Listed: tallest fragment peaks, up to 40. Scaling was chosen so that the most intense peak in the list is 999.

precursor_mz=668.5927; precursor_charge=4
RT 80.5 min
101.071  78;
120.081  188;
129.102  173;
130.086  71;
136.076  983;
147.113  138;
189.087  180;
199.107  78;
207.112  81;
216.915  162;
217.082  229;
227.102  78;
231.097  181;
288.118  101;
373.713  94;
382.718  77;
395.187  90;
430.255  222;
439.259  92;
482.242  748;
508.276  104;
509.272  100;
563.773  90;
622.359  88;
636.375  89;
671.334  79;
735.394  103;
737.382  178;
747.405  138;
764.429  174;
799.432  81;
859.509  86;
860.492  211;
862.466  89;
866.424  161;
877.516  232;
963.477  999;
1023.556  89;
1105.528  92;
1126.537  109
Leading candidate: SEAYQQQIEMERLNHQAELLLK - 60%
Fragment matches: 147.113 (y_1+), 862.466 (y_14++), 217.082 (b_2+), 288.118 (b_3+), 129.102 (y_1-H2O+), 130.086 (y_1-NH3+), 189.087 (a_2+), 101.071 (imm. Q), 136.076 (imm. Y)
Looks chimeric with: QLKPPAELYPEDINTFK/3 at m/z 668.35, with 509.272 (y_4+), 622.359 (y_5+), 737.382 (y_6+), 764.429 (b_7+), 866.424 (y_7+), 877.516 (b_8+), 963.477 (y_8+), 1126.537 (y_9+)

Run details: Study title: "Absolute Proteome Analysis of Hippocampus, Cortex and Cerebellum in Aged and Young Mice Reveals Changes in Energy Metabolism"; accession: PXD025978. Sample from Mus musculus. Sample details: strain: C57BL/10J; extract: SDS lysate, MED FASP LysC and trypsin digest. The enzyme used for digestion was trypsin. Mass spectrometer: Q Exactive HF. Fragmentation method: HCD.